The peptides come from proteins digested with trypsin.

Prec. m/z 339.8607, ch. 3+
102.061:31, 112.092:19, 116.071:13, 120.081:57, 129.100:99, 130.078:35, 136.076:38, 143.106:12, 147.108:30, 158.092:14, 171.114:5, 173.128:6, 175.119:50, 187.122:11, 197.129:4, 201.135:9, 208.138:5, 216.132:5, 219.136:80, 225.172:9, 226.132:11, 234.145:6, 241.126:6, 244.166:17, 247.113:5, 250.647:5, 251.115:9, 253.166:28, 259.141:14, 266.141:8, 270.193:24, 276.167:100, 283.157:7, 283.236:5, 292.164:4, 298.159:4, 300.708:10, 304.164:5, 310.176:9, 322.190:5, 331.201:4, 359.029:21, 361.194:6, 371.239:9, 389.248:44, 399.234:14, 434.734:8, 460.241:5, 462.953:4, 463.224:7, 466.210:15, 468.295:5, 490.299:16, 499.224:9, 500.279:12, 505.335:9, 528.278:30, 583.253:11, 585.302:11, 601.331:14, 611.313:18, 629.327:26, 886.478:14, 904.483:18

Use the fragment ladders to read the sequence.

Precursor m/z 339.8607 at 3+ works out to 1016.560 Da neutral mass.

Reading the y ions from the C-terminus, with water plus a proton (19.018) as the start:
y1 175.119: +156.101 = R
y2 276.167: +101.048 = T
y3 389.248: +113.081 = L/I
y4 490.299: +101.051 = T
y 904.483: +414.184 = a gap that this step does not resolve
End of the y ladder to MH+: 113.08 = L/I

Here is the b series, read from the N-terminus and starting from a proton (1.007):
b2 270.193: +269.186 = tentatively L/I + R, order unknown
b3 399.234: +129.041 = E
b4 528.278: +129.044 = E
b5 629.327: +101.049 = T
Step from the last b ion to MH+ less water: 370.23 = a gap that this step does not resolve

Between the cleavages of b 270.193 and y 904.483, by the precursor mass: 156.10 = R

Matched to LREETITR, 1016.561 Da calc. Telling L from I takes more than these masses.

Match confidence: 99%
Ions assigned:
  158.092 y1-NH3
  175.119 y1
  253.166 b2-NH3
  259.141 y2-NH3
  270.193 b2
  276.167 y2
  310.176 y5(2+)
  371.239 a3
  389.248 y3
  399.234 b3
  490.299 y4
  528.278 b4
  601.331 y5-H2O
  611.313 b5-H2O
  629.327 b5
  886.478 y7-H2O
  904.483 y7